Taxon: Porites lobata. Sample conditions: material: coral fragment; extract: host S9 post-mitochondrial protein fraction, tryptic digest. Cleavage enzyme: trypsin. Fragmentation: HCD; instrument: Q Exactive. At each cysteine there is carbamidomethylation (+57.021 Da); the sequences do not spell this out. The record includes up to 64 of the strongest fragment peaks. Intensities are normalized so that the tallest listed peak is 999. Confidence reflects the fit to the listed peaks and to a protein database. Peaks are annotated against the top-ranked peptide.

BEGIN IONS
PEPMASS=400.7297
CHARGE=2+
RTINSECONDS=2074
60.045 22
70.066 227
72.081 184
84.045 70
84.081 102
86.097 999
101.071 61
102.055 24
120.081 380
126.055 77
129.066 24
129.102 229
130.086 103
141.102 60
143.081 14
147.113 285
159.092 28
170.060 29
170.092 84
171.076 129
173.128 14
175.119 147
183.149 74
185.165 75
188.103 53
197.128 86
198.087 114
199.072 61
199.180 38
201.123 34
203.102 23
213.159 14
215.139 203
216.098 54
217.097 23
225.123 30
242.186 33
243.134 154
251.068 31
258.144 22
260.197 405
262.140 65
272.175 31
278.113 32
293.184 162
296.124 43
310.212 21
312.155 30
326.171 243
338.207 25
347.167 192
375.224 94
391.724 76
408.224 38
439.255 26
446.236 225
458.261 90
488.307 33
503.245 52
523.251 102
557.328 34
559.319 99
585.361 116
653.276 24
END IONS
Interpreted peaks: 147.113 y1 +K | 260.197 y2 +I | 375.224 y3 +D | 488.307 y4 +I | 585.361 y5 +P | 293.184 y5²⁺ | 216.098 b2 +QS | 129.102 y1-H2O | 130.086 y1-NH3 | 242.186 y2-H2O | 198.087 b2-H2O | 199.072 b2-NH3 | 296.124 b3-NH3 | 408.224 b4-H2O | 523.251 b5-H2O | 101.071 a1 | 188.103 a2 | 391.724 prec-H2O²⁺ | 326.171 internal PID | 439.255 internal PIDI | 60.045 imm(S) | 70.066 imm(P) | 84.045 imm(Q-NH3) | 84.081 imm(K-NH3) | 86.097 imm(L/I)
Peptide call: QSPIDIK - toss-up / QSPIDLK - toss-up
Leucine and isoleucine cannot be told apart here.
Precursor neutral mass: 799.445 Da